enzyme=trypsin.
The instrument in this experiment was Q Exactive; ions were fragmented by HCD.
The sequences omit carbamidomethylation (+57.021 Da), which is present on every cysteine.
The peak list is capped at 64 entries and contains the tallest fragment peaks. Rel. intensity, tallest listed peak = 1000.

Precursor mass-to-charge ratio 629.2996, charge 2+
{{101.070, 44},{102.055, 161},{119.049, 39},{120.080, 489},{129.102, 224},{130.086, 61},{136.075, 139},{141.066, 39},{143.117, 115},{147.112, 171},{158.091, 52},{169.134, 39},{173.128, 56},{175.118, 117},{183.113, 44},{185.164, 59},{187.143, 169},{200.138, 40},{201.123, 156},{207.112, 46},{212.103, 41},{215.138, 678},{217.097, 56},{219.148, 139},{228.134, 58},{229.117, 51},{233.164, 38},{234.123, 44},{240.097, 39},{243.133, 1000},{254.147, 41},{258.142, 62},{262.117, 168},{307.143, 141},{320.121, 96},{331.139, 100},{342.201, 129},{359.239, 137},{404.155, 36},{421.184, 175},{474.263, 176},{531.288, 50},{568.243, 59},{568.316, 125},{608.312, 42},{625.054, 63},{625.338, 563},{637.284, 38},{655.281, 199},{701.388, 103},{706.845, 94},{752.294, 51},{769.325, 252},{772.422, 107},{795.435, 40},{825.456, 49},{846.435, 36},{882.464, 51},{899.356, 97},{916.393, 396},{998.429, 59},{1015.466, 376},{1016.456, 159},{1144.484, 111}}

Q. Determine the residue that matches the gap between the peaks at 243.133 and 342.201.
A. The gap is 99.068, which matches valine (V), residue mass 99.068.

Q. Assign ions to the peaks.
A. b2 at 243.133; a2 at 215.138; immonium F at 120.080; y7 at 916.393; y8 at 1015.466; y6 at 769.325; y1-H2O at 129.102; y5 at 655.281; y3 at 421.184; y1 at 147.112; internal-FN at 262.117; immonium E at 102.055; internal-EV-CO at 201.123; y2 at 307.143; b3 at 342.201; y1-NH3 at 130.086; y8-NH3 at 998.429; internal-EV at 229.117; y6-NH3 at 752.294; internal-FN-CO at 234.123; y3-NH3 at 404.155

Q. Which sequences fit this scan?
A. IEVFNSFNCK
Reliability: confident

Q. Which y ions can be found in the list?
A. y1, y2, y3, y5, y6, y7 and y8.

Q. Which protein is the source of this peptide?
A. WD40 repeat-containing protein (utp5, Q8T2Q3, Dictyostelium discoideum), residues 23 to 32.